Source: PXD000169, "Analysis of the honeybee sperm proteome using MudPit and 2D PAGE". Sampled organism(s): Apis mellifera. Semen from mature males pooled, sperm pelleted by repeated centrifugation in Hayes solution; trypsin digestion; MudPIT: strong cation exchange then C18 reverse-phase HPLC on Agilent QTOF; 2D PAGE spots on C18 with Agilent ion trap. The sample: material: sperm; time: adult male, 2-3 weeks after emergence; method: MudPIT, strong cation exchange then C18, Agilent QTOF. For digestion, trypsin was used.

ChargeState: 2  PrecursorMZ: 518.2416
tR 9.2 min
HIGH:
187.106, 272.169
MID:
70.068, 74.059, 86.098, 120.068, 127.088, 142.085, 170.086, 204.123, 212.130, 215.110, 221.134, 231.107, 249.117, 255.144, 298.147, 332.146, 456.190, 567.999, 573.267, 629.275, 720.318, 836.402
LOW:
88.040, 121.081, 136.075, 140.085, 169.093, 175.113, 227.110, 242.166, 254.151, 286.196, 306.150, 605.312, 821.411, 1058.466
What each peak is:
175.113: y1 +R
272.169: y2 +P
573.267: y5 +GED
720.318: y6 +F
821.411: y7 +T
215.110: b2 +DV
255.144: y2-NH3
298.147: b3-H2O
88.040: a1
187.106: a2
306.150: TFG internal
70.068: immonium P
74.059: immonium T
Possible sequences:
1) DVTFGEDPR | 99%
Mods: none
Chemical formula: C44H66N12O17
Precursor error: +1.7 ppm
Share of listed intensity explained: 54%
Cleavages seen: 5 of 8
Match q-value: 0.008
Residues whose order the peaks leave open: D1-V2, G5-D7